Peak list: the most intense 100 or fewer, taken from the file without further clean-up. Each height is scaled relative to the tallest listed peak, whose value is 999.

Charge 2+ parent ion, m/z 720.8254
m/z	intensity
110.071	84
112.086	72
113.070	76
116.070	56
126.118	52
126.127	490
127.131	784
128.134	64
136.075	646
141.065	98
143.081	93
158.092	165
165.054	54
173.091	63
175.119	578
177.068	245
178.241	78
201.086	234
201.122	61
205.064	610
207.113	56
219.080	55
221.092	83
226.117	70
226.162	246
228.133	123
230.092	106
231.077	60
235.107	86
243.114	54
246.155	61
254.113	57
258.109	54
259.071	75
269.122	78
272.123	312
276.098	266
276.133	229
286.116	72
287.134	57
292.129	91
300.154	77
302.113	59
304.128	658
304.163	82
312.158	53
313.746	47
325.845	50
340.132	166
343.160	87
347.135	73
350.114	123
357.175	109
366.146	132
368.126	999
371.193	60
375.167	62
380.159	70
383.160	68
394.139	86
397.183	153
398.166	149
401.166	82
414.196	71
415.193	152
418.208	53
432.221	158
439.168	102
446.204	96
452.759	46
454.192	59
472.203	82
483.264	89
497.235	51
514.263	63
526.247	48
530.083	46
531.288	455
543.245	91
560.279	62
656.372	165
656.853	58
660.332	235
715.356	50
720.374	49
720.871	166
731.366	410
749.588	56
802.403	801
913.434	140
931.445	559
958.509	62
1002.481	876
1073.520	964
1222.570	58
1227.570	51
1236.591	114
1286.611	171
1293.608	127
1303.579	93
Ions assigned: [(175.119, "y1 +R"), (304.163, "y2 +E"), (432.221, "y3 +Q"), (531.288, "y4 +V"), (660.332, "y5 +E"), (731.366, "y6 +A"), (802.403, "y7 +A"), (931.445, "y8 +E"), (1002.481, "y9 +A"), (1073.520, "y10 +A"), (1236.591, "y11 +Y"), (1293.608, "y12 +G"), (205.064, "b2 +M(+15.99)G"), (368.126, "b3 +Y"), (439.168, "b4 +A"), (158.092, "y1-NH3"), (287.134, "y2-NH3"), (415.193, "y3-NH3"), (514.263, "y4-NH3"), (913.434, "y8-H2O"), (141.065, "b2-CH4SO"), (304.128, "b3-CH4SO"), (350.114, "b3-H2O"), (375.167, "b4-CH4SO"), (446.204, "b5-CH4SO"), (177.068, "a2"), (340.132, "a3"), (143.081, "int(AA)"), (173.091, "int(AE-CO)"), (201.086, "int(AE)"), (207.113, "int(YA-CO)"), (221.092, "int(GY)"), (228.133, "int(VQ)"), (235.107, "int(YA)"), (254.113, "int(AAE-H2O)"), (258.109, "int(QE)"), (272.123, "int(AAE)"), (292.129, "int(GYA)"), (300.154, "int(AEV)"), (343.160, "int(AAEA)"), (357.175, "int(EVQ)"), (371.193, "int(AAEV)"), (401.166, "int(EAAE)"), (112.086, "R-NH3 immonium"), (136.075, "Y immonium")]
What it could be:
  M(+15.99)GYAAEAAEVQER [99%]
PTMs: oxidation on M1
Formula: C59H93N17O23S
Calculated monoisotopic mass: 1439.6351 Da
Error: +0.8 ppm
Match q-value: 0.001
Source protein: LLM class F420-dependent oxidoreductase (KCV87_02455, A0AA45L845)
Residues whose order the peaks leave open: none

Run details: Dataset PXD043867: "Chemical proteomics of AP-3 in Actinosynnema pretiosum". The origin of the sample is Actinosynnema pretiosum. Recorded for this sample: strain: ATCC 31280; material: mycelium cell lysate; genotype: wild type; extract: photoaffinity probe pull-down, streptavidin enrichment; tmt mix: dead-YNE control probe (126) and QG-YNE AP-3 probe (127). enzyme=trypsin. The measurements used Orbitrap Fusion Lumos as the mass spectrometer and HCD for fragmentation.